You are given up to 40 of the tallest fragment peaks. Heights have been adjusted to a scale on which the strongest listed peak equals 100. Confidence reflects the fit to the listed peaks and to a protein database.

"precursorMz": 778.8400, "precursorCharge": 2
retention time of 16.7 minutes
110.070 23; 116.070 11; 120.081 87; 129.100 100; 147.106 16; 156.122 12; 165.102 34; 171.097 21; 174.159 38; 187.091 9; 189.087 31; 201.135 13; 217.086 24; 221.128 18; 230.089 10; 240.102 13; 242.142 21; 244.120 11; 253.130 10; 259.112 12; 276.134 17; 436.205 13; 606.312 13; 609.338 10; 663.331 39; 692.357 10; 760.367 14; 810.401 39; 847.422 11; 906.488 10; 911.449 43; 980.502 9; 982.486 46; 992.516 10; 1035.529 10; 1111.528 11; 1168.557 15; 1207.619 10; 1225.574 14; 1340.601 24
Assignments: 436.205 is y4, 606.312 is y6 +GI, 663.331 is y7 +G, 810.401 is y8 +F, 911.449 is y9 +T, 982.486 is y10 +A, 1111.528 is y11 +E, 1168.557 is y12 +G, 1225.574 is y13 +G, 1340.601 is y14 +D, 189.087 is a2, 120.081 is imm F
Ranking:
1. SEDGGEATFGGIDSSK [near certain, 99%]
Elemental formula: C63H97N17O29
Theoretical neutral mass: 1555.6638 Da
Precursor error: +1.1 ppm
Explained intensity: 42%
Bond coverage: 10 of 15
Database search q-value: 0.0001
Observed mass: 1555.665 Da

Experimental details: The digesting enzyme was trypsin.